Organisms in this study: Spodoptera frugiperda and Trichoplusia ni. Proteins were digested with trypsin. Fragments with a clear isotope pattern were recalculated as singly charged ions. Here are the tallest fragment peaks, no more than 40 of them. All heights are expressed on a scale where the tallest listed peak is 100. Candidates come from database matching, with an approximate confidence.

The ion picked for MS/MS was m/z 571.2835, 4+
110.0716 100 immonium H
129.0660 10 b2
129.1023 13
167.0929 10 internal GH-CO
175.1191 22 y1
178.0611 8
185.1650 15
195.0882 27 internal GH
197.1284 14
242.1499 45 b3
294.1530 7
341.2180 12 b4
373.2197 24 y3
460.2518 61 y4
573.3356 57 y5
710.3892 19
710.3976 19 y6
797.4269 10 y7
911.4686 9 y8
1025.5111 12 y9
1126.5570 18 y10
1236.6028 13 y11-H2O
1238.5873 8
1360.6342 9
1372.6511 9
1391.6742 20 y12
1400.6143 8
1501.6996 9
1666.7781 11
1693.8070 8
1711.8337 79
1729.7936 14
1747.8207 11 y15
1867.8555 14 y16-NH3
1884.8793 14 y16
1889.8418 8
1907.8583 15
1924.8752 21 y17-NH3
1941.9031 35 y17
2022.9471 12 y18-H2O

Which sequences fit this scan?
#1 GALVGHNNQHQTNNSHLSPTR | 99%

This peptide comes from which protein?
E3 ubiquitin-protein ligase MARCHF5 (LOC118270261, A0A9R0ELK3, Spodoptera frugiperda), residues 211 to 231 (other genes whose proteins hold it: 1).

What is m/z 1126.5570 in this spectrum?
The annotation at m/z 1126.5570 is y10, which stands for the last 10 residues (TNNSHLSPTR), charge 1+.

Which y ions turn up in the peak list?
y1, y3, y4, y5, y6, y7, y8, y9, y10, y12, y15, y16 and y17.